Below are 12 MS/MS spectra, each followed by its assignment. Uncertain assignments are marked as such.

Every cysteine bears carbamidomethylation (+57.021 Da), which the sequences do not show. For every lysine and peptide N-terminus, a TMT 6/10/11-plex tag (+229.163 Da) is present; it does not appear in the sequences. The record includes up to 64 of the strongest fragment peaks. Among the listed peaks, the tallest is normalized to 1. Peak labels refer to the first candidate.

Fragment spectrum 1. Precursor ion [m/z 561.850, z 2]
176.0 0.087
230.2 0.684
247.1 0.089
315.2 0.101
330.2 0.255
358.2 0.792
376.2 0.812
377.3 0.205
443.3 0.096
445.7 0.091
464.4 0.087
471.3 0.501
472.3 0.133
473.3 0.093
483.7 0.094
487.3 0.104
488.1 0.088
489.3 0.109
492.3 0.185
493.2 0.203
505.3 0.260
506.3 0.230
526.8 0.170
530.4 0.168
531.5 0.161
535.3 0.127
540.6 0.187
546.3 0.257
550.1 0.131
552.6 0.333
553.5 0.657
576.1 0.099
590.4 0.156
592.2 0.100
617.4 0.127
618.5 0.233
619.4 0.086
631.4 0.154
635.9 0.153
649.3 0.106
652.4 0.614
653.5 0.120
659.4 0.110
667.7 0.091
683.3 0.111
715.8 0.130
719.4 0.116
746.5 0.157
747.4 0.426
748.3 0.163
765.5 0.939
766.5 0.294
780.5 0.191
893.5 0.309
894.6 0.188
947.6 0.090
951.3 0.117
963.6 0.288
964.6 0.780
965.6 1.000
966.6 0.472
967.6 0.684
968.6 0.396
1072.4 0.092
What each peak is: nothing assigned
Plausible peptides: unknown
Precursor neutral mass: 1121.685 Da

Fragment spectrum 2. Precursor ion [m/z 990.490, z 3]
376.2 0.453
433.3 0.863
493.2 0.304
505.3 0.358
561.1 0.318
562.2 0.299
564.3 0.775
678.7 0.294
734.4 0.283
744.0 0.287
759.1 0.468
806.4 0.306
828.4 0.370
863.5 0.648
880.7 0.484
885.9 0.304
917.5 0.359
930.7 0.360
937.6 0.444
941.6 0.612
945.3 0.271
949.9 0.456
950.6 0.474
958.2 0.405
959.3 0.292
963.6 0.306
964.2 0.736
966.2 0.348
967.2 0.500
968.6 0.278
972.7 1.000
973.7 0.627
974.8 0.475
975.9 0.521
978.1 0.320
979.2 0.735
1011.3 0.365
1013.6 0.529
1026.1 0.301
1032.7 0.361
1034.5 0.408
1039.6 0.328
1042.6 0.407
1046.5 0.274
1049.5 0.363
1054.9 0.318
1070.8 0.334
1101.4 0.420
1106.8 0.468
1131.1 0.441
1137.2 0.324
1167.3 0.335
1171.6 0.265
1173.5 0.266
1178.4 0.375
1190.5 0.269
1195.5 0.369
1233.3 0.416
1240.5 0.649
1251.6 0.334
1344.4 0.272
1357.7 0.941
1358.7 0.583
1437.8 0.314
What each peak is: y1 376.2; y2 433.3; y3 564.3; y5 806.4; y6 863.5; b15²⁺ 945.3; y7 950.6; b8 1042.6; b9 1171.6; b11 1357.7; b11 iso1 1358.7
Plausible peptides: {"AGDIITELESVDDDWMSGELMGK": "90%"}
Mods: only the fixed ones | Elemental formula: C122[13C]8H207N27[15N]2O45S2 | Precursor neutral mass: 2968.448 Da

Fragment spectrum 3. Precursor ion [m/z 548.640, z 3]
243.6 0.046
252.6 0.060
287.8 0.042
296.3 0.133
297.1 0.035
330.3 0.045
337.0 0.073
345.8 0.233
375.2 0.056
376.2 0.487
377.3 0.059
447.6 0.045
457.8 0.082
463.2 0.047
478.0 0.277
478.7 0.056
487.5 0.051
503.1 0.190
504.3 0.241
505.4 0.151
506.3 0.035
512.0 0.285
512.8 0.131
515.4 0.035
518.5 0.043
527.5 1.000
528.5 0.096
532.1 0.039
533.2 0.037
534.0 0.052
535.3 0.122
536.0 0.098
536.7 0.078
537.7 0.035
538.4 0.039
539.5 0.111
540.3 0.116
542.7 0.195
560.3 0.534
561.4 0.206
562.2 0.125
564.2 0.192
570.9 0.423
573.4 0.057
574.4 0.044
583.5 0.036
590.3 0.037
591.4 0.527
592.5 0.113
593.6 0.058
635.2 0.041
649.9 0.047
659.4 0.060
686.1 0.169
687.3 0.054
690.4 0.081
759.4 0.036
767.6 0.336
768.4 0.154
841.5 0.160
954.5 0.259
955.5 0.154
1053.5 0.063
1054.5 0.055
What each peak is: y3²⁺ 296.3; y4²⁺ 345.8; y1 376.2; b6²⁺ 478.0; y2 504.3; b7²⁺ 527.5; b2 540.3; prec-H2O³⁺ 542.7; b8²⁺ 570.9; y3-H2O 573.4; y3 591.4; y3 iso1 592.5; y4 690.4; b5 841.5; b6 954.5; b6 iso1 955.5; b7 1053.5
Plausible peptides: {"FYDDAIVSQK": "95%"}
Mods: only the fixed ones | Elemental formula: C70[13C]8H120N14[15N]2O22 | Precursor neutral mass: 1642.898 Da

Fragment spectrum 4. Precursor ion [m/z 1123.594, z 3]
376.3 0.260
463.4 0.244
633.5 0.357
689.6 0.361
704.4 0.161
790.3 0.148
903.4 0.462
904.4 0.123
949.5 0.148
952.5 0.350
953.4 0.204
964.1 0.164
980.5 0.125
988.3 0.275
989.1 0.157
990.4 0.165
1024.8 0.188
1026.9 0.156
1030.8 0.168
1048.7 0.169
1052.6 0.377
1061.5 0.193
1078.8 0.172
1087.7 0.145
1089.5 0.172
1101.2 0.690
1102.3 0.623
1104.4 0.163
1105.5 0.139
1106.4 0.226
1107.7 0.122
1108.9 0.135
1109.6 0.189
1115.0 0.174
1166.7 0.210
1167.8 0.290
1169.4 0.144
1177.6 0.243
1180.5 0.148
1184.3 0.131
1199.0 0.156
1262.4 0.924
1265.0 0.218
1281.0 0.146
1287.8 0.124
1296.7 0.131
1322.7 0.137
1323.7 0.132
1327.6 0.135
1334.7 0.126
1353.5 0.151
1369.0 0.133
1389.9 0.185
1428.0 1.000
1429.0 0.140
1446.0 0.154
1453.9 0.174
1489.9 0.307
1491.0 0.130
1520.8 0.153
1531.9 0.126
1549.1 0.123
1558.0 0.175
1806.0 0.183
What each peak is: nothing assigned
Plausible peptides: no peptide assigned
Precursor neutral mass: 3367.760 Da

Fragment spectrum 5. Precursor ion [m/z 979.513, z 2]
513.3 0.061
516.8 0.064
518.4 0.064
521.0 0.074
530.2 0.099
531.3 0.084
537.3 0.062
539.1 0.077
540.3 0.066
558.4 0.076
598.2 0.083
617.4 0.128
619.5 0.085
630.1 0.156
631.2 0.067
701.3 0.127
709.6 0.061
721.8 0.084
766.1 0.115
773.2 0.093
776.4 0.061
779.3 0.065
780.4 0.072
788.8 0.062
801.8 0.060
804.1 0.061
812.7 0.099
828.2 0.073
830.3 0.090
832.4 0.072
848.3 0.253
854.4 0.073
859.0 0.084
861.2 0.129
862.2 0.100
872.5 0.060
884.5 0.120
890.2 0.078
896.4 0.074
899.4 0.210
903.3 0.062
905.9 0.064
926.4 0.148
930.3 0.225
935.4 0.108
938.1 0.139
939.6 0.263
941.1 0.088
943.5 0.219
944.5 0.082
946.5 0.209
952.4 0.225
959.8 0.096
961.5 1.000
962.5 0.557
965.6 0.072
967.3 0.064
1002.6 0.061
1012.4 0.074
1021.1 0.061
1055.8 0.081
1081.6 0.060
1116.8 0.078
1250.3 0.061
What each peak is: nothing assigned
Plausible peptides: no confident match
Precursor neutral mass: 1957.011 Da

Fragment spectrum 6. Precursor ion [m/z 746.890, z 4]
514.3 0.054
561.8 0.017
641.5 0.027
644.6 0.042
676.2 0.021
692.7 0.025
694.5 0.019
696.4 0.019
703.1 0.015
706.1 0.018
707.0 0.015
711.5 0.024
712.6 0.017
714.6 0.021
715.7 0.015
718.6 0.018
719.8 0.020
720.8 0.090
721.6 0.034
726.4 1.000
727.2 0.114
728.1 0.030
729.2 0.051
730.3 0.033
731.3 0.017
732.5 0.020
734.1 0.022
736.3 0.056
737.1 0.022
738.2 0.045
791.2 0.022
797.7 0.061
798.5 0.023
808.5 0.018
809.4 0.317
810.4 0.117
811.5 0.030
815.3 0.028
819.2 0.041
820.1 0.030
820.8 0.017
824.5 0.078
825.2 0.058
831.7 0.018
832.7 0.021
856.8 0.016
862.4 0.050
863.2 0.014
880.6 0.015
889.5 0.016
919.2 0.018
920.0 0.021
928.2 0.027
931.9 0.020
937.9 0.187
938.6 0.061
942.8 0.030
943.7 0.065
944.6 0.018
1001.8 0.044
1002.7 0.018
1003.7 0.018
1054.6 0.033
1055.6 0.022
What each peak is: y4 514.3; y20³⁺ 726.4; b5 809.4; b5 iso1 810.4; b24³⁺ 937.9; y9 1054.6; y9 iso1 1055.6
Plausible peptides: {"TYSIDGPNASRPQSARPSINEIPER": "80%"}
Precursor neutral mass: 2983.531 Da

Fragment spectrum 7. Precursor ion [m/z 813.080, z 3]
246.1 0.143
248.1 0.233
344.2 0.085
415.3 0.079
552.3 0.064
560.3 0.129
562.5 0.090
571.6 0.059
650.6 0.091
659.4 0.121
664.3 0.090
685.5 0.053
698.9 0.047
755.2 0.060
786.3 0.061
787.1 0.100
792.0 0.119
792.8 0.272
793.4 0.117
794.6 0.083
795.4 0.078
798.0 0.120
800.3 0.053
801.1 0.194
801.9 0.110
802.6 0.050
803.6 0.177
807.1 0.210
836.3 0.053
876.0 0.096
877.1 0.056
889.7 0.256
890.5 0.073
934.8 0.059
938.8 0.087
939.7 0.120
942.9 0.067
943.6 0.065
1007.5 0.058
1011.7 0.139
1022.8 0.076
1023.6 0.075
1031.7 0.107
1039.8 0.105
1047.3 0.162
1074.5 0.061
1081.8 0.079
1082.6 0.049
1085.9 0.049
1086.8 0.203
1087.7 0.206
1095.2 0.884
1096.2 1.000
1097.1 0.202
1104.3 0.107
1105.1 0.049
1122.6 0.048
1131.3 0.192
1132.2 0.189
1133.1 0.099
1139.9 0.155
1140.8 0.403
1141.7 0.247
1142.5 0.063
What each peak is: nothing assigned
Plausible peptides: no peptide assigned
Precursor neutral mass: 2436.218 Da

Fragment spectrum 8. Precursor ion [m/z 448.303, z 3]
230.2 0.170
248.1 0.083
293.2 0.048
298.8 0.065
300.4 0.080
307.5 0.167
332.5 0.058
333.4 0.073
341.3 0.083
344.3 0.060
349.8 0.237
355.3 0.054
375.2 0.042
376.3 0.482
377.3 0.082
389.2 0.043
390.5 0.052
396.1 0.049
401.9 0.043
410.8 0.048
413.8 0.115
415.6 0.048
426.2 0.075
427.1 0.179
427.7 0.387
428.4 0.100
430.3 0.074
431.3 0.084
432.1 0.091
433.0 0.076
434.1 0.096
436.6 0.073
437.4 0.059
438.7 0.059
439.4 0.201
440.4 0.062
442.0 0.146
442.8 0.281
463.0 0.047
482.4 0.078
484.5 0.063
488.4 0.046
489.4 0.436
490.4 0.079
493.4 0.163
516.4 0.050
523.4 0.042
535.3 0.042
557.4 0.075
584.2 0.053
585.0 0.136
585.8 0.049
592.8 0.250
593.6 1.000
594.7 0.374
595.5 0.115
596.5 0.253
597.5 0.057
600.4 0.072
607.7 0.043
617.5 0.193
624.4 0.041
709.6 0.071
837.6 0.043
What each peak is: b3²⁺ 307.5; y1 376.3; y1 iso1 377.3; b5²⁺ 427.7; b2-NH3 482.4; b6²⁺ 484.5; y2 489.4; y2 iso1 490.4; b3-NH3 596.5; b3-NH3 iso1 597.5; y3 617.5
Plausible peptides: {"RLNIQLK": "65%"}
Precursor neutral mass: 1341.887 Da

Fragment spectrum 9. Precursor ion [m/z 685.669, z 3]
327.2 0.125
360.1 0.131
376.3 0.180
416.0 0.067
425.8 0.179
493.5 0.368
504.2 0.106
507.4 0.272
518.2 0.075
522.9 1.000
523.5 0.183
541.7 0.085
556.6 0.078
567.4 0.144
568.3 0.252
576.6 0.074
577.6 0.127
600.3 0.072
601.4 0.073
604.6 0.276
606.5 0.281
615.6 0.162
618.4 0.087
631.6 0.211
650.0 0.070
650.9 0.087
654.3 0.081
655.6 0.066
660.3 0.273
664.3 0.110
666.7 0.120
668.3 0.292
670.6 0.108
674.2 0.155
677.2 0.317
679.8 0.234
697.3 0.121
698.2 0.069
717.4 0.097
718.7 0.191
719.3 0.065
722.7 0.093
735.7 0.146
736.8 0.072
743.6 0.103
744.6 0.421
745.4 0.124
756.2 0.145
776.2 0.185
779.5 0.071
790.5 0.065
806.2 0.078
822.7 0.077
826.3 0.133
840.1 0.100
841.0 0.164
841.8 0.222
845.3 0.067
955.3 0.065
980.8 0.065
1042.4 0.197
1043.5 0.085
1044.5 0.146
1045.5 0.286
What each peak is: nothing assigned
Plausible peptides: no peptide assigned
Precursor neutral mass: 2053.985 Da

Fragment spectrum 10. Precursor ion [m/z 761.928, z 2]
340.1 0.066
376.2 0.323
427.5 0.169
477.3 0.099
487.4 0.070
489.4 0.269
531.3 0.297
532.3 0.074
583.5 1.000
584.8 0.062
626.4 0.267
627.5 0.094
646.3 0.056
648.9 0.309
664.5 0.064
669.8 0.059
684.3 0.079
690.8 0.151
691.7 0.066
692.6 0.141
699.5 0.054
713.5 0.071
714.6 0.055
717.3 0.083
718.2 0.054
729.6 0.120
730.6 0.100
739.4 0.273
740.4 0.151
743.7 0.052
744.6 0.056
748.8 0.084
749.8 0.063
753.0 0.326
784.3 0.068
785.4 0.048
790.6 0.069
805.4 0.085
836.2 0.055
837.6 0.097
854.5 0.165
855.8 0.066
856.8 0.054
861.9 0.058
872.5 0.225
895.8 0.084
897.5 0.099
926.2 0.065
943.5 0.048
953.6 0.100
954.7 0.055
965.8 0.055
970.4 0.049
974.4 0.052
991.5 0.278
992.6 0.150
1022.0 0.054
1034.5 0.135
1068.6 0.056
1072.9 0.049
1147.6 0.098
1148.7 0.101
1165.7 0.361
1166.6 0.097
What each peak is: nothing assigned
Plausible peptides: none found
Precursor neutral mass: 1521.841 Da

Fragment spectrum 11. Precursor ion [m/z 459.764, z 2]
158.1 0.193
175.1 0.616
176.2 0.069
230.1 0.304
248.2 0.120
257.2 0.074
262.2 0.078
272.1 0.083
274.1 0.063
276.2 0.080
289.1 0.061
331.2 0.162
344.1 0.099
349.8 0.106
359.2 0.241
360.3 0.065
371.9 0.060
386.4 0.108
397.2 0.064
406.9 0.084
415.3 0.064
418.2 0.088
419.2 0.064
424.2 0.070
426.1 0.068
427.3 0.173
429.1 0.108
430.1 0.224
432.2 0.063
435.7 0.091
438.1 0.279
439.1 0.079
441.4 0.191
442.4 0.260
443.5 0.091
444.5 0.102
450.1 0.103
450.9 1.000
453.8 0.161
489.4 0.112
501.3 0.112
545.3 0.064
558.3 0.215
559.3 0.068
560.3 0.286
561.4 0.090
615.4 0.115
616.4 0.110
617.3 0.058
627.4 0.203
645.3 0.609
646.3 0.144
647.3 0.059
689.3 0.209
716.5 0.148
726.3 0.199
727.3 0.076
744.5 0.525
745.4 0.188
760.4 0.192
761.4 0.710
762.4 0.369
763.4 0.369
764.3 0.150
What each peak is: y1-NH3 158.1; y1 175.1; y2-NH3 257.2; y2 274.1; a1 331.2; b1 359.2; b1 iso1 360.3; y4 418.2; b2 430.1; prec-H2O²⁺ 450.9; y5 489.4; b3 501.3; b4 558.3; b4 iso1 559.3; y6 560.3; y6 iso1 561.4; b5-H2O 627.4; b5 645.3; b5 iso1 646.3; b6-H2O 726.3; b6-H2O iso1 727.3; b6 744.5; b6 iso1 745.4
Plausible peptides: {"EAAGSVR": "85%"}
Mods: only the fixed ones | Elemental formula: C35[13C]4H68N11[15N]O13 | Precursor neutral mass: 917.513 Da

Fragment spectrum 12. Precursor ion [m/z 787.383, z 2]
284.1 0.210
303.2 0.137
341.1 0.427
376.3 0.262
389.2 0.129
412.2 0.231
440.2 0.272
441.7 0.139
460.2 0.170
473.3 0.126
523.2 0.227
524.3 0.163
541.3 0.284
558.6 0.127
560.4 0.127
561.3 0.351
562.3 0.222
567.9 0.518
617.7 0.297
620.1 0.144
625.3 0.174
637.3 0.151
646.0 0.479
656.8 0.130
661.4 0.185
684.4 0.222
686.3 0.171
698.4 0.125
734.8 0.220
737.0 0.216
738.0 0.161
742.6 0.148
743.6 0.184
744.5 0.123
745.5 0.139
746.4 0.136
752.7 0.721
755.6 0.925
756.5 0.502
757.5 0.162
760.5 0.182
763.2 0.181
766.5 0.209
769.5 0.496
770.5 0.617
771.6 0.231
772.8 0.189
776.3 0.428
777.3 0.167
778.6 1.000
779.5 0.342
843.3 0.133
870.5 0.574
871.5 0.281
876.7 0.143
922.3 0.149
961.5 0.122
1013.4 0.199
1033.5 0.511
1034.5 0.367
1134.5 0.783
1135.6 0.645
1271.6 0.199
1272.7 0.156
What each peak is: nothing assigned
Plausible peptides: no confident match
Precursor neutral mass: 1572.751 Da

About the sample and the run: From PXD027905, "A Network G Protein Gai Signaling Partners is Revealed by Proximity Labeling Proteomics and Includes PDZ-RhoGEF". Source species: Homo sapiens. Enzyme: trypsin. Mass spectrometer: Orbitrap Fusion. Fragmentation method: CID. MS2 resolution: low (0.5 m/z tolerance).